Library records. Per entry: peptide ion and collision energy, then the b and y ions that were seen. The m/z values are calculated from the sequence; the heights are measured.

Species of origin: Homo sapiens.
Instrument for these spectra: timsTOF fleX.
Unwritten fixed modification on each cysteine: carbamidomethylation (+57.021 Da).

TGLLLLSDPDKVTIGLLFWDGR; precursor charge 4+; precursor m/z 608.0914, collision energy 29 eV
272.160	353	b3
340.661	545	y5^2+
347.167	408	y3
385.245	385	b4
498.329	582	b5
533.247	999	y4
611.413	504	b6
677.385	664	b13^2+
680.315	939	y5
698.445	339	b7
733.927	390	b14^2+
762.438	481	b15^2+
793.399	243	y6
808.943	371	y14^2+
813.472	316	b8
909.973	293	y16^2+
963.505	96	y8
966.515	188	y17^2+
1079.599	266	y19^2+
1252.715	60	b12
1276.705	142	y11

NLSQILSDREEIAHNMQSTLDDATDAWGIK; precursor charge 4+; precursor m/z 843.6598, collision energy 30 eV
317.218	449	y3
488.740	473	y9^2+
503.298	491	y4
546.254	538	y10^2+
556.309	378	b5
574.335	402	y5
602.796	349	y11^2+
669.393	254	b6
689.362	402	y6
696.836	414	y13^2+
790.409	709	y7
861.446	266	y8
926.455	171	b16^2+
976.473	296	y9
990.484	455	b17^2+
1084.524	248	b19^2+
1091.500	999	y10
1141.066	443	b20^2+
1204.584	142	y11
1256.093	343	b22^2+
1291.611	402	b23^2+

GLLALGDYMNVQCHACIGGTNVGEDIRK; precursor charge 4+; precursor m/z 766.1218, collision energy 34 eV
284.197	883	b3
303.214	646	y2
355.234	666	b4
416.298	367	y3
468.318	510	b5
525.340	442	b6
573.299	347	y11^2+
717.389	415	y6
745.375	517	y14^2+
803.430	455	b8
813.904	734	y15^2+
816.457	958	y7
930.500	360	y8
934.470	652	b9
957.949	544	y17^2+
958.944	999	b17^2+
1007.483	591	y18^2+
1048.513	272	b10
1064.505	435	y19^2+
1066.490	659	b20^2+
1088.569	353	y10
1130.025	462	y20^2+
1145.591	326	y11
1211.557	184	y21^2+
1258.675	272	y12
1297.581	503	y23^2+

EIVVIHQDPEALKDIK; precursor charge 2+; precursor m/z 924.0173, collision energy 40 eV
260.197	868	y2
441.271	999	b4
503.319	858	y4
554.355	111	b5
687.440	303	y6
691.414	121	b6
819.472	474	b7
913.535	676	y8
934.499	131	b8
1028.562	605	y9
1156.621	878	y10
1344.716	232	b12
1472.811	222	b13